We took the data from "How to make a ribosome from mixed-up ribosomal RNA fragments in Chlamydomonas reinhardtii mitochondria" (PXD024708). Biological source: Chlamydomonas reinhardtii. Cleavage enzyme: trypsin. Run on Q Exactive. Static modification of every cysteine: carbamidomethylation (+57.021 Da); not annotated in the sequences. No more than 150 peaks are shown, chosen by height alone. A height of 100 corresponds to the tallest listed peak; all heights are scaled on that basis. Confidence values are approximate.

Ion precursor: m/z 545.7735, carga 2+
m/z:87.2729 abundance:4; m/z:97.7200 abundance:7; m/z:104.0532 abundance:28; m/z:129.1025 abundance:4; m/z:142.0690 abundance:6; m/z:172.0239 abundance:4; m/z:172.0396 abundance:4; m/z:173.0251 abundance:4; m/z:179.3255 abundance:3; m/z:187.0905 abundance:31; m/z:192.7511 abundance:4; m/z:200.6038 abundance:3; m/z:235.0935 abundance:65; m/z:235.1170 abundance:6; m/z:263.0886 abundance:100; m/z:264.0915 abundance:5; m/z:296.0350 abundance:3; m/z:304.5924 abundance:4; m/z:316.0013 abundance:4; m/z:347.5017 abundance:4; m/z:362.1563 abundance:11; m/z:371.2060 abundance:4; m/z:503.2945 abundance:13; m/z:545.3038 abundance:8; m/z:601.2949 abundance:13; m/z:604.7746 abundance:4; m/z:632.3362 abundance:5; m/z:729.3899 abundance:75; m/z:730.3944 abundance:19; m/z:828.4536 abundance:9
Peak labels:
m/z 104.0532: imm M
m/z 129.1025: y1-H2O
m/z 235.0935: a2
m/z 263.0886: b2
m/z 264.0915: b2 13C
m/z 362.1563: b3
m/z 503.2945: y4
m/z 632.3362: y5
m/z 729.3899: y6
m/z 730.3944: y6 13C
m/z 828.4536: y7
Top candidate: MMVPEAERK, probability 0.99
Modifications: none
Matched intensity: 74%
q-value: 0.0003
From protein: Uncharacterized protein (CHLRE_07g322500v5, A8I7A8)
Protein positions: 222-230
Measured neutral mass: 1089.532 Da
Order not shown by the fragments: A6-K9